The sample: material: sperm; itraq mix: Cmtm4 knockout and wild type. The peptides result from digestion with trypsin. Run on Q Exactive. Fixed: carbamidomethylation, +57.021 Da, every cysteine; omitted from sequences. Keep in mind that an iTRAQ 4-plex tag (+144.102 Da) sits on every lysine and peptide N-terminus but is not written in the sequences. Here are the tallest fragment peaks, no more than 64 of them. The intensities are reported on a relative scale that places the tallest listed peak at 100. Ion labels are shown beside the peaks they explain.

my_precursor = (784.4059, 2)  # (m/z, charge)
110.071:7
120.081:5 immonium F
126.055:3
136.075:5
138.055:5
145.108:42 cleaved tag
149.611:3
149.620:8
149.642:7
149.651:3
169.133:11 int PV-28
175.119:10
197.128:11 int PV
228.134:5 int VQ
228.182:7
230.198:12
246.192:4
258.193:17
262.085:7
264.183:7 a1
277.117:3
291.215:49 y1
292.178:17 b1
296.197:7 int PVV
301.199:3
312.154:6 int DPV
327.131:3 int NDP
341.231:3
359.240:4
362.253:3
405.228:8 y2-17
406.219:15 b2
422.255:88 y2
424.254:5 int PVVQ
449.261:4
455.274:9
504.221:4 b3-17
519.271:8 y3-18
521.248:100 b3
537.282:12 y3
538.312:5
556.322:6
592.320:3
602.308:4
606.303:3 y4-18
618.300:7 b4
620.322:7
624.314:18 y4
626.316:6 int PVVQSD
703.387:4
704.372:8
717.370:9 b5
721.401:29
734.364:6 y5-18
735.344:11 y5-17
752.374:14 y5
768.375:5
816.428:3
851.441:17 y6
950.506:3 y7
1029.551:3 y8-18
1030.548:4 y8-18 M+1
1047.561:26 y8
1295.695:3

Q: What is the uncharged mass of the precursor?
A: In daltons, 1566.797, from (m/z − 1.00728) × 2.

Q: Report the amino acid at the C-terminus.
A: Lysine, written K.

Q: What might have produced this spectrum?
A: FNDPVVQSDMK (99%)